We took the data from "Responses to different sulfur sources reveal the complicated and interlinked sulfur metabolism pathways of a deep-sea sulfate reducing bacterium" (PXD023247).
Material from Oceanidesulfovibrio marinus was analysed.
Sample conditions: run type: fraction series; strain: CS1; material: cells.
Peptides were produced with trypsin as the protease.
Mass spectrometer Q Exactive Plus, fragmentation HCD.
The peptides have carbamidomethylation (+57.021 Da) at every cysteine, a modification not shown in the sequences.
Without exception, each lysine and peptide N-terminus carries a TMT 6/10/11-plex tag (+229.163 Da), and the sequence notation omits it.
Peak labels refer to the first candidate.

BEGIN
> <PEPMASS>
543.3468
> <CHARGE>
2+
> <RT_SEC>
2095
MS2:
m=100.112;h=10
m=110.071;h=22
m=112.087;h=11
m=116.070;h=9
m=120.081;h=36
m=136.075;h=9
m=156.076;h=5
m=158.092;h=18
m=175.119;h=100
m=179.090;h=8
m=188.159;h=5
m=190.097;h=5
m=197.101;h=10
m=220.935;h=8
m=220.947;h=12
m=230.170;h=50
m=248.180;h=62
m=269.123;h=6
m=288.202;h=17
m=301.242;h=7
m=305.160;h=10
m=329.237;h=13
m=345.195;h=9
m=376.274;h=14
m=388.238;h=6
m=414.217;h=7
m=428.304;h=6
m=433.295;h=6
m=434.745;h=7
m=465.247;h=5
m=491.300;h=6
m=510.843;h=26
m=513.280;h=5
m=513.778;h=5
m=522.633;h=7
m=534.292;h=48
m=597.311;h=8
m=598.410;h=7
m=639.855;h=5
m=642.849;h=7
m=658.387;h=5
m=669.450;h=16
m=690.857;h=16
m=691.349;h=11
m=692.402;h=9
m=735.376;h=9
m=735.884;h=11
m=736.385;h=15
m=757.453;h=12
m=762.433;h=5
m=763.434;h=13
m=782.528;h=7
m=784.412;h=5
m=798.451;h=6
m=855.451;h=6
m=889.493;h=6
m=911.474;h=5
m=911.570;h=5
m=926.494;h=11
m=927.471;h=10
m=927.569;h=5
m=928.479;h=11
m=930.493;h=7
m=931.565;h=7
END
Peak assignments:
175.119 y1
658.387 y6
757.453 y7
329.237 b1
428.304 b2
598.410 b4
669.450 b5
782.528 b6
911.570 b7
158.092 y1-NH3
301.242 a1
112.087 immonium R-NH3
230.170 whole tag
First choice: VVLGAIER (0.98)
PTMs: only the fixed ones; Calculated mass: 1084.6807 Da; Precursor error: -1.6 ppm; Explained intensity: 31%; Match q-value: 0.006; Protein's organism: Oceanidesulfovibrio marinus; Observed mass: 1084.679 Da; Order taken from the database: L3-G4